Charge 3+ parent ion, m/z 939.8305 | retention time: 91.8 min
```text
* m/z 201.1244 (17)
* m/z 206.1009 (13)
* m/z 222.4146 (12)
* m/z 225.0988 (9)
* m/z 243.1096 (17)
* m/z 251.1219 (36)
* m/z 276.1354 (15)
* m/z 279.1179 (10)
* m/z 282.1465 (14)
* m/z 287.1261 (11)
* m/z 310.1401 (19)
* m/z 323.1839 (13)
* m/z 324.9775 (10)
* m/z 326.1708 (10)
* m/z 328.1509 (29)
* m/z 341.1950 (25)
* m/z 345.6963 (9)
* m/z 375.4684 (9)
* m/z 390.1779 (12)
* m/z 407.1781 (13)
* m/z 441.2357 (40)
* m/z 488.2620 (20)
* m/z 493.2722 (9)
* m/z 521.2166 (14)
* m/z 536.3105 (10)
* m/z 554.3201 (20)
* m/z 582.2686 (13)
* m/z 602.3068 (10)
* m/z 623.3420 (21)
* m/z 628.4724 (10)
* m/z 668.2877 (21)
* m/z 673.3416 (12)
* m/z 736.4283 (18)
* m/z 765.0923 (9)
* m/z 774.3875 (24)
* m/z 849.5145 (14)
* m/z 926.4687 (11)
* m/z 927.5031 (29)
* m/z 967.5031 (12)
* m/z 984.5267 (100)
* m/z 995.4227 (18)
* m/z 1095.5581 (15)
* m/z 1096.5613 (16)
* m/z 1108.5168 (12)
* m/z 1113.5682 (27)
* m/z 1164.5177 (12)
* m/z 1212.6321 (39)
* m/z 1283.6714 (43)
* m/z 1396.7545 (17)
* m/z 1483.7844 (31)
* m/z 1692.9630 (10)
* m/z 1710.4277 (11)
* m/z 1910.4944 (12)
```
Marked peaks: [(201.1244, "internal LS"), (243.1096, "internal QN"), (251.1219, "a2"), (276.1354, "internal FQ"), (279.1179, "b2"), (310.1401, "internal PTE-H2O"), (323.1839, "y2-H2O"), (326.1708, "internal VEP"), (328.1509, "internal PTE"), (341.1950, "y2"), (390.1779, "internal FQN"), (407.1781, "b3"), (441.2357, "internal PTEL"), (488.2620, "y3"), (521.2166, "b4"), (554.3201, "internal PTELL"), (602.3068, "y4"), (668.2877, "b5"), (673.3416, "y5"), (774.3875, "y6"), (967.5031, "y8-NH3"), (984.5267, "y8"), (995.4227, "b8"), (1095.5581, "y9-H2O"), (1096.5613, "y9-NH3"), (1108.5168, "b9"), (1113.5682, "y9"), (1212.6321, "y10"), (1283.6714, "y11"), (1396.7545, "y12"), (1483.7844, "y13")]
Ranking:
  MFQNFPTELLLSLAVEPLTANFH(+57.02)K (0.75)
Precursor neutral mass: 2816.470 Da

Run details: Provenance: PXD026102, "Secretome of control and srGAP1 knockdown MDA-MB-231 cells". The sample was sourced from Homo sapiens. The sample: strain: MDA-MB-231; material: conditioned medium (secretome); health: breast cancer; time: 48 h conditioning. Digested with trypsin. Measurements were performed with Q Exactive HF as the instrument.